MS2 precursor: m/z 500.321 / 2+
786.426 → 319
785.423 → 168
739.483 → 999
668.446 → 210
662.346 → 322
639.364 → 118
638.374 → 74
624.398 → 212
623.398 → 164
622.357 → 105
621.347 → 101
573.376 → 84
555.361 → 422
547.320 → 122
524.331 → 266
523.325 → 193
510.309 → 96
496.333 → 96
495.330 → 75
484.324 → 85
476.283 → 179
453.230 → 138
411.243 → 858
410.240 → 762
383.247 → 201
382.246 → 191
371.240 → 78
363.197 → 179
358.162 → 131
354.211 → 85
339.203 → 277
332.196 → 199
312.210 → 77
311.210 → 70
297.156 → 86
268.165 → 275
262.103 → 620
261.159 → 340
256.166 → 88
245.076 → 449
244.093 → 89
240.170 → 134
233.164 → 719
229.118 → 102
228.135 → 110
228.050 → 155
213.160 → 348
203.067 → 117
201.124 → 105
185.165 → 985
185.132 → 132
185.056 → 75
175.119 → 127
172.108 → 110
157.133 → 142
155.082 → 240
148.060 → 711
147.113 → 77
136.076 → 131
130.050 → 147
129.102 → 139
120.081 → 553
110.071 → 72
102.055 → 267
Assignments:
m/z 175.119: y1 +R
m/z 371.240: y3 +PV
m/z 484.324: y4 +L
m/z 555.361: y5 +A
m/z 668.446: y6 +I
m/z 739.483: y7 +A
m/z 261.159: b2 +FI
m/z 332.196: b3 +A
m/z 354.211: y3-NH3
m/z 233.164: a2
m/z 256.166: internal-AIA
m/z 120.081: immonium F
Call: FIAIALPVR [almost certain, 99%]
Modifications: none; Calculated monoisotopic mass: 998.6277 Da; Matched intensity: 26%; Neutral mass: 998.627 Da; Order not fixed by the main ion series: F1-I2, P7-V8

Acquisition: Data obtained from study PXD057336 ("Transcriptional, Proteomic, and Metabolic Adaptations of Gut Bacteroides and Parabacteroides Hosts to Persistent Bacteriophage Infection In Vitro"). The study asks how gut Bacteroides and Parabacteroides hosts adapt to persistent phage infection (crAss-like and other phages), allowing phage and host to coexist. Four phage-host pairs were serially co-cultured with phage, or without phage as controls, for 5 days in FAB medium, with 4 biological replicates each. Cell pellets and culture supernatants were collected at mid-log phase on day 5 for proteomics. Proteolysis: trypsin. Instrument: Orbitrap Exploris 480; fragmentation: HCD.